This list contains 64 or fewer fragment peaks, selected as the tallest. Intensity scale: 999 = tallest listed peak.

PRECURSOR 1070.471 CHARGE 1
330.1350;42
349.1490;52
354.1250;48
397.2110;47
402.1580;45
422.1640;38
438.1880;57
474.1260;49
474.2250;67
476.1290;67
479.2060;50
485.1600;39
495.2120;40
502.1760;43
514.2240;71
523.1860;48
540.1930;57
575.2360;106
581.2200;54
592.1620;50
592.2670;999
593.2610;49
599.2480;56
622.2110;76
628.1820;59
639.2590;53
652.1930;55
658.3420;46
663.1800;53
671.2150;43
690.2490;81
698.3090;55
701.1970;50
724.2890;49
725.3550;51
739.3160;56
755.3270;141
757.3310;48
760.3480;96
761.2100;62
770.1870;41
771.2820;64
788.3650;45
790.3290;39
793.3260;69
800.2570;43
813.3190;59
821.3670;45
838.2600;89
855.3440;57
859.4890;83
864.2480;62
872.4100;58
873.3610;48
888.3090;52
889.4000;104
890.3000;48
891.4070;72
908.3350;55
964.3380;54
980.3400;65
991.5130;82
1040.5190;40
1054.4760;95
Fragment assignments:
m/z 438.1880: y3 +QQY
m/z 495.2120: y4 +G
m/z 592.2670: y5 +P
m/z 755.3270: y6 +Y
m/z 479.2060: b4
m/z 889.4000: b8
m/z 575.2360: y5-NH3
m/z 593.2610: y5 isotope
Proposed sequence: SEVYPGQQY
Conf.: 0.99
Also possible: -
PTMs: none; Molecular formula: C48H67N11O17; Calculated monoisotopic mass: 1069.4716 Da; Explained intensity: 33%; Cleavages seen: 5 of 8; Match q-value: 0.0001

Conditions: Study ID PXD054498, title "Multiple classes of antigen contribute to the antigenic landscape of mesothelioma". Sample species: Homo sapiens. Keep in mind that nobody digested this sample with a protease before measuring it. The experiment used Bruker Daltonics timsTOF series as its mass spectrometer.